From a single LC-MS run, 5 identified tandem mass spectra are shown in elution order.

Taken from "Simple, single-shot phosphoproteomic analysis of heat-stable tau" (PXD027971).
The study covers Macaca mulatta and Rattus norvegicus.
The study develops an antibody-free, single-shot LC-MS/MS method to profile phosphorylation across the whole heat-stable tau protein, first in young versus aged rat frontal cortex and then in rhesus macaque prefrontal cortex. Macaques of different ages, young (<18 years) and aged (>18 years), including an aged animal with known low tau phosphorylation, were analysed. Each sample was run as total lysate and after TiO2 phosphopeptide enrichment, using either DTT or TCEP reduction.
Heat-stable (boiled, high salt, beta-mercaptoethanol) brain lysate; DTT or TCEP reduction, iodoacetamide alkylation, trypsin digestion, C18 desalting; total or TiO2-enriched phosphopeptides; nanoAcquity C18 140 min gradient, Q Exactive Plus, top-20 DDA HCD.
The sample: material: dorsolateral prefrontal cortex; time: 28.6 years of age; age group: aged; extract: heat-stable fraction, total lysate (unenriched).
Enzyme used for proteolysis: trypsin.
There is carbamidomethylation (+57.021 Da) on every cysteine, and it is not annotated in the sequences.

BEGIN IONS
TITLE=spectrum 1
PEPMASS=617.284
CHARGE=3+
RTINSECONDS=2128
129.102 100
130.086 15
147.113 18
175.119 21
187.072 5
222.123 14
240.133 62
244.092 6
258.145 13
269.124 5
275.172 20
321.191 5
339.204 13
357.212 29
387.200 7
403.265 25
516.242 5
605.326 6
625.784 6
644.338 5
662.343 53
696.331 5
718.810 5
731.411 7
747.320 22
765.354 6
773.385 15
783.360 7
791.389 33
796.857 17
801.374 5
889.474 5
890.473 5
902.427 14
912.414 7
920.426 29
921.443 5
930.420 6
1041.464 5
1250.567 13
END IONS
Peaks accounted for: 129.10 (y1-H2O); 130.09 (y1-NH3); 147.11 (y1); 187.07 (internal GE); 240.13 (b2-H2O); 244.09 (internal GGE); 258.15 (b2); 275.17 (y3); 339.20 (b3-H2O); 357.21 (b3); 403.27 (y4); 516.24 (y10-H2O^2+); 605.33 (y6); 625.78 (y13^2+); 644.34 (y7-H2O); 662.34 (y7); 696.33 (b8-H2O); 718.81 (y15^2+); 747.32 (y16^2+); 773.39 (y8-H2O); 783.36 (b9-H2O); 791.39 (y8); 796.86 (y17^2+); 801.37 (b9); 902.43 (y9-H2O); 912.41 (b10-H2O); 920.43 (y9); 930.42 (b10)
Rank 1: EKVGGEGGSEEEGSDKGAK [99%]
Explained intensity: 85%

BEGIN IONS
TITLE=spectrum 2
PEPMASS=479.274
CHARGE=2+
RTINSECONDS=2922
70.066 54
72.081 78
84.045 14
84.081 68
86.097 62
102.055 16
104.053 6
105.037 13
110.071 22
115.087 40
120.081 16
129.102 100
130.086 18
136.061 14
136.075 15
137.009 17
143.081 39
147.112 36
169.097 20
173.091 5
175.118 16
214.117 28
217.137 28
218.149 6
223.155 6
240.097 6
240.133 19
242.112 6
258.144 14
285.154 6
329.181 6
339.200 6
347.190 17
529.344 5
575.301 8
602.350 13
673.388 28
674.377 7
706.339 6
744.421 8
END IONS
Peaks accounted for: 84.05 (imm E-H2O); 84.08 (imm K-NH3); 86.10 (imm L/I); 102.06 (imm E); 115.09 (a2); 129.10 (y1-H2O); 130.09 (y1-NH3); 143.08 (b2); 147.11 (y1); 214.12 (b3); 218.15 (y2); 285.15 (b4); 329.18 (y3-H2O); 347.19 (y3); 602.35 (y6); 673.39 (y7); 744.42 (y8)
Rank 1: AAAAAAALEAK [99%]
Explained intensity: 57%

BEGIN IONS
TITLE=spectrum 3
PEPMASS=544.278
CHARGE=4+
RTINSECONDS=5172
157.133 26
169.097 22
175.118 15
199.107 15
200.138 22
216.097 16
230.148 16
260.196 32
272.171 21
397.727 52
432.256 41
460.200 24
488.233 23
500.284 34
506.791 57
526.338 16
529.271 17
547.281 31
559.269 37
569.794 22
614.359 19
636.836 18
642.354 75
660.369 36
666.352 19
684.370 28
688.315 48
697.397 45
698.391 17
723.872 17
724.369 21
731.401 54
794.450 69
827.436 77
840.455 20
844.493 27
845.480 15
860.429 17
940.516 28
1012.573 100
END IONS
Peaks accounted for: 169.10 (internal PA); 216.10 (internal SQ); 230.15 (b2); 432.26 (y3); 460.20 (b4); 506.79 (y9^2+); 529.27 (y4-H2O); 547.28 (y4); 559.27 (b5); 642.35 (y5-H2O); 660.37 (y5); 688.32 (b6); 731.40 (y6); 844.49 (y7); 1012.57 (y9)
Rank 1: KTDDVEATSSQPALALDERK [99%]
Explained intensity: 47%

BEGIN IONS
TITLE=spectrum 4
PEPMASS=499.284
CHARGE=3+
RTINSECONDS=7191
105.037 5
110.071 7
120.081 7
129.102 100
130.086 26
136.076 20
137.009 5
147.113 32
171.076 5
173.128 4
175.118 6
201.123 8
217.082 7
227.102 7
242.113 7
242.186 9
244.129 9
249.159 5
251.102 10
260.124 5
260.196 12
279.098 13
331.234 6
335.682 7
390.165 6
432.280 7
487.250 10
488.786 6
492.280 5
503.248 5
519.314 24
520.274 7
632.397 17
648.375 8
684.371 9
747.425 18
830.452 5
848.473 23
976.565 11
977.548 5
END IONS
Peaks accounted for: 129.10 (y1-H2O); 130.09 (y1-NH3); 136.08 (imm Y); 147.11 (y1); 173.13 (internal IS-CO); 201.12 (internal IS); 217.08 (internal TD); 227.10 (b2-NH3); 242.11 (internal STA-H2O); 242.19 (y2-H2O); 244.13 (b2); 251.10 (internal DY-CO); 260.12 (internal STA); 260.20 (y2); 279.10 (internal DY); 331.23 (y3); 390.17 (b3-NH3); 432.28 (y4); 488.79 (y9^2+); 492.28 (a4); 503.25 (b4-NH3); 519.31 (y5); 520.27 (b4); 632.40 (y6); 648.38 (b5); 684.37 (y12^2+); 747.43 (y7); 830.45 (y8-H2O); 848.47 (y8); 976.57 (y9)
Rank 1: KDYLKTDISTALK [99%]
Explained intensity: 87%

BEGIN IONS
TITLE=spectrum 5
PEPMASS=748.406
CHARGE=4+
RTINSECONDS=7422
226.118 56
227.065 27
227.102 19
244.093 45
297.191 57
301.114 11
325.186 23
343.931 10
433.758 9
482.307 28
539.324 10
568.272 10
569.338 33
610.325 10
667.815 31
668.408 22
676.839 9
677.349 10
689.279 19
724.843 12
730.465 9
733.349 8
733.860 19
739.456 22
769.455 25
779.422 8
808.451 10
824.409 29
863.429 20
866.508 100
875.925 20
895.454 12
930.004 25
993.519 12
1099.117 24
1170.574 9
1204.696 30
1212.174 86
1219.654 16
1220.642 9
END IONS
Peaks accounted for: 226.12 (internal PQ); 227.07 (b2-NH3); 227.10 (internal PE); 244.09 (b2); 301.11 (b3); 325.19 (internal GPAV); 433.76 (y8^2+); 482.31 (y4); 568.27 (b6); 569.34 (y5); 668.41 (y6); 769.46 (y7); 808.45 (y22^3+); 866.51 (y8); 930.00 (y17^2+); 1099.12 (y20^2+); 1204.70 (y11); 1212.17 (y22^2+)
Rank 1: DQGPAVPEPLKTQGPRDPQLPTVSPLPR [90%]
Explained intensity: 62%